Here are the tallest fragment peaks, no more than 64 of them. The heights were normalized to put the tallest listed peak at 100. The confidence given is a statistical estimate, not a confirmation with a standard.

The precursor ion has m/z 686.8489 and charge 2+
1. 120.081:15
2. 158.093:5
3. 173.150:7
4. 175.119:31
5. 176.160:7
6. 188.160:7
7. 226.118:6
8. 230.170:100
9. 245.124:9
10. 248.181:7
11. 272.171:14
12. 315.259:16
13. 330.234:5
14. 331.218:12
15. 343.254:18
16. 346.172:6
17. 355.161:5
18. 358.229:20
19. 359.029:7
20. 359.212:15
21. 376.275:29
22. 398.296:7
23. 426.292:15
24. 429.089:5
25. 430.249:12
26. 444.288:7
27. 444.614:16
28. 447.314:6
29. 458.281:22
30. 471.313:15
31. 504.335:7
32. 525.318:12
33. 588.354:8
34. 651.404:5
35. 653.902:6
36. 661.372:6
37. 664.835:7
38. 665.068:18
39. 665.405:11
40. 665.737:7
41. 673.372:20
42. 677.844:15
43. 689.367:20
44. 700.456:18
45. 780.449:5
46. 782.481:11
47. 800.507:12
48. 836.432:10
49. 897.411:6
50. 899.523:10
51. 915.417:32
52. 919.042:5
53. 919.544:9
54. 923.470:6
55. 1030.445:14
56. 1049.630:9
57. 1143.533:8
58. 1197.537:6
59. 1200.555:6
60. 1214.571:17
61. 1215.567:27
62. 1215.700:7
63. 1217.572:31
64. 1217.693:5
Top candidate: [TMT6plex]-LDSGSFSSTSR
Reliability: 99%
Alternatives: none
Share of listed intensity explained: 39%
Precursor neutral mass: 1371.683 Da
Residues whose order the peaks leave open: S3-S5, S8-S10
Annotation: 120.08 imm. F, 158.09 y1-NH3, 175.12 y1, 230.17 tag ion, 245.12 y2-NH3, 315.26 a1, 343.25 b1, 346.17 y3-NH3, 458.28 b2, 661.37 a5, 677.84 precursor-H2O++, 689.37 b5, 836.43 b6, 897.41 y9-H2O, 915.42 y9, 923.47 b7, 1030.45 y10

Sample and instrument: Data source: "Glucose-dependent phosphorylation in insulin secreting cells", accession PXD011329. The material is from Rattus norvegicus. Sample details: strain: INS-1E; material: cell lysate; medium: Krebs-Ringer bicarbonate HEPES buffer; multiplexed conditions: high glucose 16.7 mM and low glucose 2.5 mM at 5, 30 and 60 min. Proteolysis was carried out with trypsin. For these measurements the instrument was LTQ Orbitrap Elite.